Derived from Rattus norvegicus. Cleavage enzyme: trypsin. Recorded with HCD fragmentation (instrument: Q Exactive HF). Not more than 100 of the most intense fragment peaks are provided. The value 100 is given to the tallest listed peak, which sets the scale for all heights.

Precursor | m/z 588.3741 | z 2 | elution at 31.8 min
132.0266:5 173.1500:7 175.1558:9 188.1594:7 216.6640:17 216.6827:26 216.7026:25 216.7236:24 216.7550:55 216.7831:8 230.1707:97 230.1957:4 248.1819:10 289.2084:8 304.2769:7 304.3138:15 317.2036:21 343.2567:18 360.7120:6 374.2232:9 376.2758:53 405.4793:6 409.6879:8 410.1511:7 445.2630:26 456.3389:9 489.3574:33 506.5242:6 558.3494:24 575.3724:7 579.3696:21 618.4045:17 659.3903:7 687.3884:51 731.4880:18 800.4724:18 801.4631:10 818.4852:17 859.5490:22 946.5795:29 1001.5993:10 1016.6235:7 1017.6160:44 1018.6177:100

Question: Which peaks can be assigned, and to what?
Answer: cleaved tag = 230.1707, y1 = 376.2758, b5 = 687.3884, y2 = 489.3574, b3 = 445.2630, b4 = 558.3494, y6 = 859.5490, parent-H2O^2 = 579.3696, b1 = 317.2036, b6 = 800.4724, y4 = 731.4880, y3 = 618.4045, b2 = 374.2232, a1 = 289.2084, a5 = 659.3903

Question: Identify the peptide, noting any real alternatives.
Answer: [TMT6plex]-SGALELK[TMT6plex] (99%)

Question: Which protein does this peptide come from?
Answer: Obg-like ATPase 1 (Ola1, A0JPJ7), residues 264 to 270.

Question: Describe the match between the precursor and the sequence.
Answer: Expected m/z 588.3736; deviation +0.8 ppm.

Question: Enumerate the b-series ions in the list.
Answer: b1, b2, b3, b4, b5 and b6.

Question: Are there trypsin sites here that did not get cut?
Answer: It has none.